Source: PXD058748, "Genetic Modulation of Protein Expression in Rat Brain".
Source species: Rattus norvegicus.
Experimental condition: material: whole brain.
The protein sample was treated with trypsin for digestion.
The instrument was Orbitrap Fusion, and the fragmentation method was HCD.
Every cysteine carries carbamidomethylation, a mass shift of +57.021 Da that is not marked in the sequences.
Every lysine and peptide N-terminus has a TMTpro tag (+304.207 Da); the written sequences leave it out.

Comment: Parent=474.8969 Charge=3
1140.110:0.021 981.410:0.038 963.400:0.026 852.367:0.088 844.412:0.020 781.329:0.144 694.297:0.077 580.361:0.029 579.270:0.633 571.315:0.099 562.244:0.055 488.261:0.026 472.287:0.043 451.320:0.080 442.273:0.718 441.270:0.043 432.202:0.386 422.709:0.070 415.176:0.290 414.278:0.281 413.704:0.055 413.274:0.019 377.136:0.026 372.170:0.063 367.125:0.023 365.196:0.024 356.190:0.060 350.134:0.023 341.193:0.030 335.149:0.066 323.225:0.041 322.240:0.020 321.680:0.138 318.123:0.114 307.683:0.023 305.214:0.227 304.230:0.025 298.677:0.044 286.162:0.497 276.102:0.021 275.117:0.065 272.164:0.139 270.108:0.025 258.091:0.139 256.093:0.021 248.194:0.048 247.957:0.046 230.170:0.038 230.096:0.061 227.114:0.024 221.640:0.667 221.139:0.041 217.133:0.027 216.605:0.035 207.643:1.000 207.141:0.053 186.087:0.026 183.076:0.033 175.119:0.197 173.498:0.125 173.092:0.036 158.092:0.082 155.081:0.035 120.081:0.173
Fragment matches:
* 175.12 = y1
* 335.15 = y2
* 432.20 = y3
* 216.61 = y3^2+
* 579.27 = y4
* 694.30 = y5
* 781.33 = y6
* 852.37 = y7
* 981.41 = y8
* 442.27 = b1
* 221.64 = b1^2+
* 571.32 = b2
* 286.16 = b2^2+
* 321.68 = b3^2+
* 365.20 = b4^2+
* 844.41 = b5
* 422.71 = b5^2+
* 158.09 = y1-NH3
* 318.12 = y2-NH3
* 415.18 = y3-NH3
* 562.24 = y4-NH3
* 963.40 = y8-H2O
* 356.19 = b4-H2O^2+
* 413.70 = b5-H2O^2+
* 414.28 = a1
* 230.10 = internal PC-CO
* 258.09 = internal PC
* 350.13 = internal SDF
* 120.08 = imm(F)
* 305.21 = intact tag
Top candidate: HEASDFPCR
Estimated probability: 99%
Alternative assignments: nothing close
Modifications: only the fixed ones
Error: +0.4 ppm
Bond coverage: 8 of 8
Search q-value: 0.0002
Observed mass: 1421.669 Da
Order not fixed by the main ion series: none